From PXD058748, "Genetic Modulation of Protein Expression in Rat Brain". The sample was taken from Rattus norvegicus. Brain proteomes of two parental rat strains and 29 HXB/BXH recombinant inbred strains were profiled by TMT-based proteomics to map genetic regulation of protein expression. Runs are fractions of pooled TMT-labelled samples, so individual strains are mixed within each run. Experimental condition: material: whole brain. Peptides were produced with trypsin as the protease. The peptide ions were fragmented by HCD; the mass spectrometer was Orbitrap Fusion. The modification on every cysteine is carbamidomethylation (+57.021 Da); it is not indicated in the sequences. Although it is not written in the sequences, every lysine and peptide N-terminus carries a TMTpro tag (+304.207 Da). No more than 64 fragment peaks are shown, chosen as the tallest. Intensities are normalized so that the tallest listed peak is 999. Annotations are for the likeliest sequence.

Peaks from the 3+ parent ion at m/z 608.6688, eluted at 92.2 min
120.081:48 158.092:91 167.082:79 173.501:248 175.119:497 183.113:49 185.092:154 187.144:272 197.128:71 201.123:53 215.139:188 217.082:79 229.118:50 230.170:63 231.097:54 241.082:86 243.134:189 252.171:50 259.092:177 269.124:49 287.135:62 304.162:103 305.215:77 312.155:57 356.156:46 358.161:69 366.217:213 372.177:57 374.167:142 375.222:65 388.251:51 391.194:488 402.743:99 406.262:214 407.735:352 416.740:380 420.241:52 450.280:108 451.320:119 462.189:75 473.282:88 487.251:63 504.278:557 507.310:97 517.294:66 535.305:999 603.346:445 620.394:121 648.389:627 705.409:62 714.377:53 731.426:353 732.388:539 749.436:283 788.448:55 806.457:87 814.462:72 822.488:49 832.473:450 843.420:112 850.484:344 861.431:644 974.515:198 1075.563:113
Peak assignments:
158.092	y1-NH3
175.119	y1
183.113	internal LS-H2O
187.144	internal LT-CO
197.128	internal LT-H2O
201.123	internal LS
215.139	internal LT
217.082	internal SE
229.118	internal EV
231.097	internal EE-CO
241.082	internal EE-H2O
243.134	internal EL
259.092	internal EE
287.135	y2-NH3
304.162	y2
305.215	intact tag
358.161	internal EEV
372.177	internal LEE
374.167	y3-NH3
391.194	y3
406.262	b1
487.251	y4-NH3
504.278	y4
507.310	a2
517.294	b2-H2O
535.305	b2
603.346	y5
620.394	a3
648.389	b3
714.377	y6-H2O
731.426	b4-H2O
732.388	y6
749.436	b4
822.488	a5
832.473	b5-H2O
843.420	y7-H2O
850.484	b5
861.431	y7
974.515	y8
1075.563	y9
Interpretation: TELTTLEEVLSER
Estimated probability: 0.99
Modifications: only the fixed ones | Formula: C72[13C]7H135N17[15N]2O29 | Intensity explained: 77% | Cleavages seen: 12 of 12 | Neutral mass: 1822.985 Da